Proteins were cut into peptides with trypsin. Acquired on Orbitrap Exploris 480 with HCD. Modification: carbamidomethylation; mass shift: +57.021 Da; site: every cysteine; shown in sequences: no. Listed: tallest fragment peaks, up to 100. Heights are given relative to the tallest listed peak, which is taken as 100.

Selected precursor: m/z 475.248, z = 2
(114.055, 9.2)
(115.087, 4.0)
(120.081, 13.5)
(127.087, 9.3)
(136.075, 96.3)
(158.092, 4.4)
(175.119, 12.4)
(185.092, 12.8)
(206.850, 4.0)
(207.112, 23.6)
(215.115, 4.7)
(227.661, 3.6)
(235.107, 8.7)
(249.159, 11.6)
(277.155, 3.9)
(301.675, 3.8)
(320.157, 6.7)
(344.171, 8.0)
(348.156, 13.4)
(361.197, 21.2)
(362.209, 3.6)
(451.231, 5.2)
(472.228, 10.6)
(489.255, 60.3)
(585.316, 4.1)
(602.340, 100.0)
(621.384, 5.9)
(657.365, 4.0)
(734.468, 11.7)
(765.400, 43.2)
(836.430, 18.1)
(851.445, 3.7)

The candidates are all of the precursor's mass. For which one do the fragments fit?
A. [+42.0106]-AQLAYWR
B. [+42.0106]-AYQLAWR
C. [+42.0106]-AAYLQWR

Answer: C, [+42.0106]-AAYLQWR.

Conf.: 0.99
Identified fragments: 114.055 (b1); 136.075 (immonium Y); 158.092 (y1-NH3); 175.119 (y1); 185.092 (b2); 207.112 (internal AY-CO); 235.107 (internal AY); 249.159 (internal YL-CO); 277.155 (internal YL); 301.675 (y4++); 320.157 (a3); 344.171 (y2-NH3); 348.156 (b3); 361.197 (y2); 472.228 (y3-NH3); 489.255 (y3); 585.316 (y4-NH3); 602.340 (y4); 765.400 (y5); 836.430 (y6)